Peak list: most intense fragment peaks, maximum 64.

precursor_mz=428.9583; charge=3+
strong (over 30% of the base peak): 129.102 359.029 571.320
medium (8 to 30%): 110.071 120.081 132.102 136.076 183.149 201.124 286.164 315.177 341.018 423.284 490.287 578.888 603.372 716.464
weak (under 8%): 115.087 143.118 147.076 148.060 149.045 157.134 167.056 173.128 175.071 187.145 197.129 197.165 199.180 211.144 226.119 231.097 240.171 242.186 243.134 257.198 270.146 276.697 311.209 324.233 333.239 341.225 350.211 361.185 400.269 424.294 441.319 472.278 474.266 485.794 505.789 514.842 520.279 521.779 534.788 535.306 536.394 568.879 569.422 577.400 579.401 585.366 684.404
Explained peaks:
132.102,y1
490.287,y4
603.372,y5
514.842,y9++
578.888,y10++
257.198,b2
129.102,b2++
441.319,b4
243.134,y2-H2O
472.278,y4-H2O
585.366,y5-H2O
240.171,b2-NH3
311.209,b3-NH3
424.294,b4-NH3
276.697,b5-NH3++
333.239,b6-NH3++
568.879,b10-NH3++
423.284,parent-NH3+++
Sequences that fit:
1. KKALKLLKTEL (confidence 99%)
PTMs: none
Molecular formula: C60H113N15O15
Monoisotopic mass: 1283.8541 Da
Explained intensity: 36%
Bond coverage: 6 of 10
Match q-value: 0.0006
From protein: Anterior gradient protein 2 homolog (AGR2, O95994)
Position in protein: 165-175
Protein's organism: Homo sapiens
Precursor neutral mass: 1283.853 Da
Order not shown by the fragments: A3-L4, K5-L6, K8-E10

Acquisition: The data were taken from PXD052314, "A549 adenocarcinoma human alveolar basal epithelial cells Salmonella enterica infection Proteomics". Species listed for the study: Escherichia coli and Homo sapiens. The study asks whether proteasome-derived peptides act as antimicrobial defense peptides and how proteasome composition changes during bacterial infection. A549 lung epithelial cells were infected with Salmonella enterica for 1 or 4 hours in triplicate and analysed by whole-cell shotgun proteomics, peptidomics of proteasome-derived peptides (MAPP) and proteasome pull-down proteomics. Experimental condition: strain: A549; material: cells. Prep note: protease digestion skipped. Instrument: Orbitrap Exploris 480; fragmentation: HCD.